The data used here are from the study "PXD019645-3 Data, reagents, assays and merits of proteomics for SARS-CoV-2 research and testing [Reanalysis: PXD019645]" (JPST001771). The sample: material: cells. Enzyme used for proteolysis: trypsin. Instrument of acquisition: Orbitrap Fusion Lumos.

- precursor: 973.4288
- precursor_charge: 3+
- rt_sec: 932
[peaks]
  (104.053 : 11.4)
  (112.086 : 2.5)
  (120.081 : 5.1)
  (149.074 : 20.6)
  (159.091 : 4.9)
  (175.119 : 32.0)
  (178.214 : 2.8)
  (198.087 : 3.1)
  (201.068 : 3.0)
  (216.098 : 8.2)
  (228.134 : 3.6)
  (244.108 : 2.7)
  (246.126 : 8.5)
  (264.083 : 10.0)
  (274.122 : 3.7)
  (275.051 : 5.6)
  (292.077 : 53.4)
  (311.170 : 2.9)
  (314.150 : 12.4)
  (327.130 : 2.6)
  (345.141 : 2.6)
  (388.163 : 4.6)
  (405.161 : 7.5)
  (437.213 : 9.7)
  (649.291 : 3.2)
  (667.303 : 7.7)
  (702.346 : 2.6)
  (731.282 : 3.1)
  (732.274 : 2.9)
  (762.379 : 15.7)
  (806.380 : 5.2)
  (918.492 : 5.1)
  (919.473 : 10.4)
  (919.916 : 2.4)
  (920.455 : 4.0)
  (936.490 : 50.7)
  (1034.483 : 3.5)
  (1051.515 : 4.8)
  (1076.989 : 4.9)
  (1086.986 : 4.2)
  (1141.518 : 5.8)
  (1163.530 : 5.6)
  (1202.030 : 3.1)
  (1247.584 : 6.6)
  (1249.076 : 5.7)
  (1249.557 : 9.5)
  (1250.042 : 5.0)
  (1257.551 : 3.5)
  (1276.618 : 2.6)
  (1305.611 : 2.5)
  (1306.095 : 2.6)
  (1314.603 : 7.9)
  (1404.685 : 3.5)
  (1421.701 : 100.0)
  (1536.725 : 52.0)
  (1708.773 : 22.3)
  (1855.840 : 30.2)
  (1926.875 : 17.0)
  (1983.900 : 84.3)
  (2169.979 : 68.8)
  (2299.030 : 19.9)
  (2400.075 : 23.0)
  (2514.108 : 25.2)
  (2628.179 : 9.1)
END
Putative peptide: MC[Carbamidomethyl]INTEWGAFGDDGALEDIRTEFDR
Confidence in the match: secure
Modified residues: carbamidomethylation on C2; Elemental formula: C124H184N34O44S2; Matched intensity: 83%; Bond coverage: 16 of 24; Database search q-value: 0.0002; Neutral mass: 2917.265 Da; Order taken from the database: M1-C2, G11-D12, G14-E17, I19-R20, T21-E22, F23-D24
Peaks accounted for: 1421.701 -> y12+; 1983.900 -> y18+; 2169.979 -> y19+; 292.077 -> b2+; 1536.725 -> y13+; 936.490 -> y7+; 175.119 -> y1+; 1855.840 -> y16+; 2514.108 -> y22+; 2400.075 -> y21+; 1708.773 -> y15+; 2299.030 -> y20+; 1926.875 -> y17+; 104.053 -> imm(M); 264.083 -> a2+; 437.213 -> y3+; 246.126 -> int. C[Carbamidomethyl]I-CO; 216.098 -> int. NT; 667.303 -> y5+; 405.161 -> b3+; 1163.530 -> y9-NH3+; 806.380 -> y6-NH3+; 120.081 -> imm(F); 159.091 -> imm(W); 1076.989 -> y19-NH3++; 1051.515 -> y8+; 388.163 -> int. C[Carbamidomethyl]IN; 274.122 -> int. C[Carbamidomethyl]I; 228.134 -> int. IN; 1404.685 -> y12-NH3+; 1257.551 -> y22++; 1034.483 -> y8-NH3+; 649.291 -> y5-H2O+; 731.282 -> b6-H2O+; 198.087 -> int. NT-H2O; 732.274 -> b6-NH3+; 244.108 -> int. WG; 702.346 -> y12-H2O++; 345.141 -> int. NTE; 1276.618 -> y10-NH3+; 327.130 -> int. NTE-H2O; 112.086 -> imm(R-NH3); 919.916 -> y16-NH3++